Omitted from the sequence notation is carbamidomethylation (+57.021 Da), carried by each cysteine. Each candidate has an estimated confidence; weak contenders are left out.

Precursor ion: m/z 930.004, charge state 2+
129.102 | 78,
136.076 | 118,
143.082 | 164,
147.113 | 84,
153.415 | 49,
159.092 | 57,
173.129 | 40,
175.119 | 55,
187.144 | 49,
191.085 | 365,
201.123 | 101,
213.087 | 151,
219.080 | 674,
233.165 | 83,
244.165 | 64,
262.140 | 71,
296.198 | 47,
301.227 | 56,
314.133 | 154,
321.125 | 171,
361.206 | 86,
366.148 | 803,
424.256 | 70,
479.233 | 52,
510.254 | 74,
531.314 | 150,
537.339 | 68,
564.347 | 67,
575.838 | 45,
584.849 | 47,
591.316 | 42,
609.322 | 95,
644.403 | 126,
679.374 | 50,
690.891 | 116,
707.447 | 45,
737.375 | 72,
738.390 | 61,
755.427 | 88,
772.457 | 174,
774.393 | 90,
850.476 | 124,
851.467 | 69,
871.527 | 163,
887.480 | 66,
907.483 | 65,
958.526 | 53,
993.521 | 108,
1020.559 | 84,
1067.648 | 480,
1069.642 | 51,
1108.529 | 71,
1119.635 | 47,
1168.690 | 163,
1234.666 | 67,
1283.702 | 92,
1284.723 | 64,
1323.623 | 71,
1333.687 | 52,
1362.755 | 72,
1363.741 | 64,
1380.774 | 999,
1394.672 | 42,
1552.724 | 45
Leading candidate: SMFLPDTPVVQIGIVDK
Confidence in the match: 99%
Competing matches: n/a
Molecular formula: C85H139N19O25S
Share of listed intensity explained: 68%
Bond coverage: 12 of 16
Residues the ladder does not order: S1-M2, P5-D6, P8-V9, G13-I14
Peak assignments: 1380.774 (y13+), 366.148 (b3+), 219.080 (b2+), 1067.648 (y10+), 191.085 (a2+), 772.457 (y7+), 871.527 (y8+), 1168.690 (y11+), 314.133 (internal-PDT), 213.087 (internal-PD), 531.314 (y5+), 644.403 (y6+), 690.891 (y13++), 609.322 (internal-PDTPVV), 755.427 (y7-NH3+), 361.206 (y3+), 147.113 (y1+), 129.102 (y1-H2O+), 510.254 (internal-PDTPV), 1362.755 (y13-H2O+), 262.140 (y2+), 424.256 (internal-PVVQ), 537.339 (internal-PVVQI), 1363.741 (y13-NH3+), 479.233 (b4+), 584.849 (y11++), 296.198 (internal-PVV), 575.838 (y11-H2O++)

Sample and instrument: The sample material stems from Segatella baroniae B14. Protein extraction, SDS-PAGE, in-gel tryptic digest, STAGE tips; nano-LC (C18, 110 min gradient) on Q Exactive HF-X, label-free quantification with MaxQuant. The sample: strain: B14; material: cells; medium: M2-B. The peptides result from digestion with trypsin. Fragmentation: HCD.